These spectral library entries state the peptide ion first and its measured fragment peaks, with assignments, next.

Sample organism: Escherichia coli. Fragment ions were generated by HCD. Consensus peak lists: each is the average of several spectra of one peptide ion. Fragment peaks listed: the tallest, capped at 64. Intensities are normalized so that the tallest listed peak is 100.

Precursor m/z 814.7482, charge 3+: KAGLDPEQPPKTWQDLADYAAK
175.12 44
197.13 21
200.14 27 b2+
201.12 20 y2-NH3+
210.03 17
214.16 21
218.15 25 y2+
226.12 13
226.16 13
227.10 22
228.13 15
242.15 20 internal AGL
258.09 13
260.14 22
272.17 18
288.14 24
288.20 14
315.17 17
323.21 18 internal PPK
452.25 26 y4+
478.26 14
485.27 48 b5+
546.22 15
563.33 15
591.31 23
698.42 35
705.33 19
711.37 21 b7+
751.41 14 y7+
787.43 14
794.43 13
795.44 15
800.42 14
802.41 34 y14++
806.41 13
839.43 38 b8+
852.41 51
857.43 21 y15-H2O++
864.40 15
866.43 17 y8+
913.55 15
921.43 16
944.46 19
955.51 53
958.48 18
970.56 48
979.49 34 y17++
994.48 26 y9+
996.49 18
1022.46 15
1037.52 16
1038.48 100
1122.55 23
1151.57 42
1168.61 24
1180.56 15 y10+
1232.61 22
1281.60 14 y11+
1314.63 24
1315.63 24
1429.67 28
1500.70 23
1603.83 19 y14+
1604.81 14 y14+ M+1
Chance of being right: 0.99